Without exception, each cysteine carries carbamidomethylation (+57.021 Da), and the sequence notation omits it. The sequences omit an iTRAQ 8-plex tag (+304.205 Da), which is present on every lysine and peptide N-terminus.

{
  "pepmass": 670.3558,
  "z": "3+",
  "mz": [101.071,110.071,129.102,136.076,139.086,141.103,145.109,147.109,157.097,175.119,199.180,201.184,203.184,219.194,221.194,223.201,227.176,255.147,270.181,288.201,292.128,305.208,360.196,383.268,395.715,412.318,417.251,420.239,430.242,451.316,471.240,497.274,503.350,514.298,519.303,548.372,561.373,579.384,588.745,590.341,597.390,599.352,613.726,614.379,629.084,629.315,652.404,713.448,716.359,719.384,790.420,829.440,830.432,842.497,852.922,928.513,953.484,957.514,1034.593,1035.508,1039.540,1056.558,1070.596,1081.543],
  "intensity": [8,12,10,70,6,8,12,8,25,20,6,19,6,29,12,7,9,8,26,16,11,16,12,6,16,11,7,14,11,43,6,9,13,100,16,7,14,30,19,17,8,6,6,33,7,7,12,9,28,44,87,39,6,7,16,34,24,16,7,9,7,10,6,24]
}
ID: DVAEAYQVLSDPELR
Posterior probability: 99%
Modifications: only the fixed ones; Precursor error: +1.8 ppm; Share of listed intensity explained: 51%; Order taken from the database: none
Identified fragments:
| m/z | ion |
|---|---|
| 101.07 | imm(Q) |
| 136.08 | imm(Y) |
| 175.12 | y1 |
| 288.20 | y2 |
| 292.13 | int YQ |
| 417.25 | y3 |
| 420.24 | b1 |
| 497.27 | y4-17 |
| 514.30 | y4 |
| 519.30 | b2 |
| 590.34 | b3 |
| 629.32 | y5 |
| 716.36 | y6 |
| 719.38 | b4 |
| 790.42 | b5 |
| 829.44 | y7 |
| 928.51 | y8 |
| 953.48 | b6 |
| 1039.54 | y9-17 |
| 1056.56 | y9 |
| 1081.54 | b7 |

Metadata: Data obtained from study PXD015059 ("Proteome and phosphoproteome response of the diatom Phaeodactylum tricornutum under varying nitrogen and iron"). The sample is from Phaeodactylum tricornutum. Experimental condition: material: cells. Peptides were produced with trypsin as the protease. Spectrometer: LTQ Orbitrap Velos.